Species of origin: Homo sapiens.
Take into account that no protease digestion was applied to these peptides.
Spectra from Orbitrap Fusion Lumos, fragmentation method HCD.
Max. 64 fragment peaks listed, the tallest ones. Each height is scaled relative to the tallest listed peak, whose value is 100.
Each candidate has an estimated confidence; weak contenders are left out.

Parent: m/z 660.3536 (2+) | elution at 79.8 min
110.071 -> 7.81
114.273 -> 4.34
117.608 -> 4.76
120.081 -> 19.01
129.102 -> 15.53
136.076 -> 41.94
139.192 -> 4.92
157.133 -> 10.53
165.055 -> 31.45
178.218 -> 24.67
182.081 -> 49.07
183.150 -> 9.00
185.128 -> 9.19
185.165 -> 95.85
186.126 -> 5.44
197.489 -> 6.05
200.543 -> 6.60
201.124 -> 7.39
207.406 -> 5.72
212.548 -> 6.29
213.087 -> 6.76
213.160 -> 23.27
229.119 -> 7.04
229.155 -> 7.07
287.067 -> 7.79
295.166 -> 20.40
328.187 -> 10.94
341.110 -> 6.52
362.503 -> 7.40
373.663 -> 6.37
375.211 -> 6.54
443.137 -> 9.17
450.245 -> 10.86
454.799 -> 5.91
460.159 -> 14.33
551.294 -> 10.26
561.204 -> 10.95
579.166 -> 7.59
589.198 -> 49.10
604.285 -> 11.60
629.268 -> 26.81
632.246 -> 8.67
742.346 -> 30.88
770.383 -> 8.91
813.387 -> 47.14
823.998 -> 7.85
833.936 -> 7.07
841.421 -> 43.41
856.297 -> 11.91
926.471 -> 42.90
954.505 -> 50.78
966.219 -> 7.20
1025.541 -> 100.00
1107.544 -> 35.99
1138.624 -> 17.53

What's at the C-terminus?
Tyrosine, i.e. Y.

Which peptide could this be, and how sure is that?
- VIDFTGHALALY, high, 99%

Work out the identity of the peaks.
1025.541: b10, 185.165: a2, 954.505: b9, 182.081: y1, 841.421: b8, 136.076: immonium Y, 1107.544: y10, 213.160: b2, 295.166: y2, 120.081: immonium F, 1138.624: b11, 328.187: b3, 157.133: AL-CO internal, 185.128: AL internal, 770.383: b7, 110.071: immonium H, 201.124: ID-CO internal, 229.119: ID internal

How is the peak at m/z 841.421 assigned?
Peak m/z 841.421 -> b8: the first 8 residues (VIDFTGHA), charge 1+.